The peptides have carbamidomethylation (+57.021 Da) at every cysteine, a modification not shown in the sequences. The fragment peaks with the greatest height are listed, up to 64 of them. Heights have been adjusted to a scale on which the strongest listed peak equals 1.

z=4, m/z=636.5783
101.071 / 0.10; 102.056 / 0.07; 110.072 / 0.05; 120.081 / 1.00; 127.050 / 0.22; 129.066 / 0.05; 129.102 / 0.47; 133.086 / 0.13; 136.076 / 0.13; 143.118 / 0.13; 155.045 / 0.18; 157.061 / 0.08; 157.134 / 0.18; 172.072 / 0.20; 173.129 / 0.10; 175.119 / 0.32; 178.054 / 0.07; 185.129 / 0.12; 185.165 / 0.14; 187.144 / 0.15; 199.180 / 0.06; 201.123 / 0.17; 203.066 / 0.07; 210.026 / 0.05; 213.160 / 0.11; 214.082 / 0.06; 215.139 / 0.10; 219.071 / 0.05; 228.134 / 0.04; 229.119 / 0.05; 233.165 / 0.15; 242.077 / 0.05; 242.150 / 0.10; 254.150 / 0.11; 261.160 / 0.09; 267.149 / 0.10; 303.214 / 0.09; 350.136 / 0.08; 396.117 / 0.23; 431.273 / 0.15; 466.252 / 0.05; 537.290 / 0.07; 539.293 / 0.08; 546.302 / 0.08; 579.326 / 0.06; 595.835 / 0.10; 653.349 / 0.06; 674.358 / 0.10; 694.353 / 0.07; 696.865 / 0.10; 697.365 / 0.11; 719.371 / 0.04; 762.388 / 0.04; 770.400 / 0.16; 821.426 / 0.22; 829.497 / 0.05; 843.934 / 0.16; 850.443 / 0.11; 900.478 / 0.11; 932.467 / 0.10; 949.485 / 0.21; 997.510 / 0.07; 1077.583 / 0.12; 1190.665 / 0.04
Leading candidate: GNSDGTLVLFFSDLKQFQDQKR
Certainty: 0.99
Not ruled out: n/a
PTMs: none | Formula: C113H175N31O36 | Theoretical neutral mass: 2542.2816 Da | Precursor mass error: +1.0 ppm | Bond coverage: 15 of 21 | Source protein: 2'-5'-oligoadenylate synthase 2 (OAS2, P29728) | Position in protein: 71-92 | Species: Homo sapiens | Neutral mass: 2542.284 Da | Residues whose order the peaks leave open: G1-N2, S3-V8
What each peak is:
101.071 / 0.10 immonium Q; 102.056 / 0.07 unassigned; 110.072 / 0.05 unassigned; 120.081 / 1.00 immonium F; 127.050 / 0.22 unassigned; 129.066 / 0.05 unassigned; 129.102 / 0.47 unassigned; 133.086 / 0.13 unassigned; 136.076 / 0.13 unassigned; 143.118 / 0.13 unassigned; 155.045 / 0.18 b2-NH3; 157.061 / 0.08 unassigned; 157.134 / 0.18 unassigned; 172.072 / 0.20 b2; 173.129 / 0.10 unassigned; 175.119 / 0.32 y1; 178.054 / 0.07 unassigned; 185.129 / 0.12 unassigned; 185.165 / 0.14 int(LV-CO); 187.144 / 0.15 int(TL-CO); 199.180 / 0.06 unassigned; 201.123 / 0.17 int(DL-CO); 203.066 / 0.07 int(SD); 210.026 / 0.05 unassigned; 213.160 / 0.11 int(LV); 214.082 / 0.06 unassigned; 215.139 / 0.10 int(TL); 219.071 / 0.05 unassigned; 228.134 / 0.04 unassigned; 229.119 / 0.05 int(DL); 233.165 / 0.15 int(LF-CO); 242.077 / 0.05 b3-NH3; 242.150 / 0.10 unassigned; 254.150 / 0.11 unassigned; 261.160 / 0.09 int(LF); 267.149 / 0.10 unassigned; 303.214 / 0.09 y2; 350.136 / 0.08 int(FSD); 396.117 / 0.23 unassigned; 431.273 / 0.15 y3; 466.252 / 0.05 unassigned; 537.290 / 0.07 unassigned; 539.293 / 0.08 y8^2; 546.302 / 0.08 y4; 579.326 / 0.06 unassigned; 595.835 / 0.10 y9^2; 653.349 / 0.06 y10^2; 674.358 / 0.10 y5; 694.353 / 0.07 unassigned; 696.865 / 0.10 y11^2; 697.365 / 0.11 y11^2 13C; 719.371 / 0.04 unassigned; 762.388 / 0.04 unassigned; 770.400 / 0.16 y12^2; 821.426 / 0.22 y6; 829.497 / 0.05 unassigned; 843.934 / 0.16 y13^2; 850.443 / 0.11 unassigned; 900.478 / 0.11 y14^2; 932.467 / 0.10 y7-NH3; 949.485 / 0.21 y7; 997.510 / 0.07 unassigned; 1077.583 / 0.12 y8; 1190.665 / 0.04 y9

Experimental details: Sample source (organism): Homo sapiens. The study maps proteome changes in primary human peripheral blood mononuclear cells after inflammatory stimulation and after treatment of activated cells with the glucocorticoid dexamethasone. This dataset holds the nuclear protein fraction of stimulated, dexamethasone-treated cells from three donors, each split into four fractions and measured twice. The digesting enzyme was trypsin. Note that fragmentation was by HCD.